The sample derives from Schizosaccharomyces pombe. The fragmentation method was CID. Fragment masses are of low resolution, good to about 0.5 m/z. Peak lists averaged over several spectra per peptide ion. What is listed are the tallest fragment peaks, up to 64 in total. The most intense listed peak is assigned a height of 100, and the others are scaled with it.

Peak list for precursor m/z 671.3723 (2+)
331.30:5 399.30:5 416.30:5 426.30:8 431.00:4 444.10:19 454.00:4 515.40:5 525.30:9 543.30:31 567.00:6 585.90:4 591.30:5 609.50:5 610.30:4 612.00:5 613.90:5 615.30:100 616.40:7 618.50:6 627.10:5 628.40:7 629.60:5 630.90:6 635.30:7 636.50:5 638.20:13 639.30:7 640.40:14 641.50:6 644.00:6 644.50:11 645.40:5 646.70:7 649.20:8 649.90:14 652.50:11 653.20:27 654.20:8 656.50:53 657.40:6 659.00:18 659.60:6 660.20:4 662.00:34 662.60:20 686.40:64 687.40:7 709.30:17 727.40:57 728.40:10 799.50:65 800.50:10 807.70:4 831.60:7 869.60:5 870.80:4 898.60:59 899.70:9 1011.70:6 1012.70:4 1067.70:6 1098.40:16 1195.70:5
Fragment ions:
  615.30 y6
  799.50 y8
  686.40 y7
  898.60 y9
  727.40 b8
  656.50 b7
  662.00 precursor-H2O 2+
  543.30 b6
  444.10 b5
  728.40 b8 isotope
  800.50 y8 isotope
  525.30 b6-H2O
  899.70 y9 isotope
  426.30 b5-H2O
  687.40 y7 isotope
  616.40 y6 isotope
  1011.70 y10
  657.40 b7 isotope
  1067.70 b12
  416.30 a5
  1195.70 b13
  1012.70 y10 isotope
Possible sequences:
* SGDAIVIAPSGVQK (firm, 99%)
Modified residues: none | Share of listed intensity explained: 63% | Protein: Methylthioribulose-1-phosphate dehydratase (mde1, Q9HE08) | Taxon: Schizosaccharomyces pombe | Residues the ladder does not order: S1-A4, P9-V12